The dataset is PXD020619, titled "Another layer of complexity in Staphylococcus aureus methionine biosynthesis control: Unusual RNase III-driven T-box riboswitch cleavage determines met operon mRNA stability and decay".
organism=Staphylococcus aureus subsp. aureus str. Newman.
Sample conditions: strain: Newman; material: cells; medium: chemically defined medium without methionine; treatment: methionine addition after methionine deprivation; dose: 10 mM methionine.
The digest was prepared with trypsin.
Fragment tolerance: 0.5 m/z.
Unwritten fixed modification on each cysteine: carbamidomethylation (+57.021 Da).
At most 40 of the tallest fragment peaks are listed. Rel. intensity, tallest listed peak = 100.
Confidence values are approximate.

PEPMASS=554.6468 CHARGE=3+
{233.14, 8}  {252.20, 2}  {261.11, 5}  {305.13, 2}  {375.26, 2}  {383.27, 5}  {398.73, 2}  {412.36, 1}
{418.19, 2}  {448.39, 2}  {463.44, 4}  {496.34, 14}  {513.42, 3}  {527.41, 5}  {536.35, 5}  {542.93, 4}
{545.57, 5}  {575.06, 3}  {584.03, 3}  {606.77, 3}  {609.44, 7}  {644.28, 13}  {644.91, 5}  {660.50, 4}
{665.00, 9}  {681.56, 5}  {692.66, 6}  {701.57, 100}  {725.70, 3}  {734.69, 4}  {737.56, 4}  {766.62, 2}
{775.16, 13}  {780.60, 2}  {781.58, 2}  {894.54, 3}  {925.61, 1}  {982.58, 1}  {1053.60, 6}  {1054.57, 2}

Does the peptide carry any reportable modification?
Yes, it bears a heavy SILAC label on K6 and a heavy SILAC label on K15.

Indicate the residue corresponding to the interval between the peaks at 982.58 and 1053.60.
That is a gap of 71.02, so it matches alanine (A) (residue mass 71.04).

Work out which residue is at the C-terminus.
K (lysine).

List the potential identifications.
LFNGLK(+8.01)DEGAILMPK(+8.01)
Probability: 0.99

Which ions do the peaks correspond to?
233.14 [a2], 252.20 [y2], 261.11 [b2], 375.26 [b3], 383.27 [y3], 463.44 [b8^2+], 496.34 [y4], 575.06 [b11-H2O^2+], 584.03 [b11^2+], 609.44 [y5], 644.28 [y12^2+], 681.56 [b6], 701.57 [y13^2+], 737.56 [y7], 775.16 [y14^2+], 925.61 [b8], 982.58 [b9], 1053.60 [b10], 1054.57 [b10 isotope]

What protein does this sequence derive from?
Uncharacterized protein (NWMN_1118, A0A0H3KFY3), residues 93 to 107.